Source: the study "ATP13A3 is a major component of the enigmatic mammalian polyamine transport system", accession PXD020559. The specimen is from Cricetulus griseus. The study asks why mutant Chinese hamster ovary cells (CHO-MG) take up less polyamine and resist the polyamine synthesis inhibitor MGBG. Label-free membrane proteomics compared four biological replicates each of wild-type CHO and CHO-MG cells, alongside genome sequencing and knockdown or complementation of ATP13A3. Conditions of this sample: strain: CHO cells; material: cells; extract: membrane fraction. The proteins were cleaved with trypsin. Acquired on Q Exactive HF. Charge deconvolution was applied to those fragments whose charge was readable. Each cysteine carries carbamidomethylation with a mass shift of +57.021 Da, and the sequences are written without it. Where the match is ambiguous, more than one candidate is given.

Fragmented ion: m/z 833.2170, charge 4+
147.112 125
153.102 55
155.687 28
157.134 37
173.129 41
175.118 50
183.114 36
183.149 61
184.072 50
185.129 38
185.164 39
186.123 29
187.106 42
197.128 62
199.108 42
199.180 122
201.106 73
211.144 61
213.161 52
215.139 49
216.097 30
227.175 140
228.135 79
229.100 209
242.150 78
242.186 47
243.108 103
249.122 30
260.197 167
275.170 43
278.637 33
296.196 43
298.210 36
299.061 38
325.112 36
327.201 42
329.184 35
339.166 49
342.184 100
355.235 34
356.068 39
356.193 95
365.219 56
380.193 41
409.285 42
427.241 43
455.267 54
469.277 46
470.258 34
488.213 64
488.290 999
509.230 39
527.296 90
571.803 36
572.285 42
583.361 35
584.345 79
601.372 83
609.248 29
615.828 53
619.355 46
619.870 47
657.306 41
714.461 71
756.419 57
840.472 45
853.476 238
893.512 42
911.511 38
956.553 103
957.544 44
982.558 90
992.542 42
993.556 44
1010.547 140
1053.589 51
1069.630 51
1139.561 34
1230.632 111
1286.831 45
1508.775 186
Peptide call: LGLAEQSVLAALALAVSLTPPGQEFPPAVVDAGK
ID confidence: high
Competing matches: none close
Formula: C152H249N37O46
Calculated mass: 3328.8282 Da
Precursor error: +3.2 ppm
Intensity explained: 18%
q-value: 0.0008
Taxon: Cricetulus griseus
Stretches of unproven order: L1-A4, E5-L9, L12-T19, P20-F25, P27-D31, A32-G33
Annotation:
- y1, 147.112
- b2-H2O, 153.102
- y2-H2O, 186.123
- y2-NH3, 187.106
- y3, 275.170
- b4, 355.235
- y9(2+), 427.241
- y8, 756.419
- y9, 853.476
- b9-H2O, 893.512
- b9, 911.511
- b10, 982.558
- b11, 1053.589
- y15, 1508.775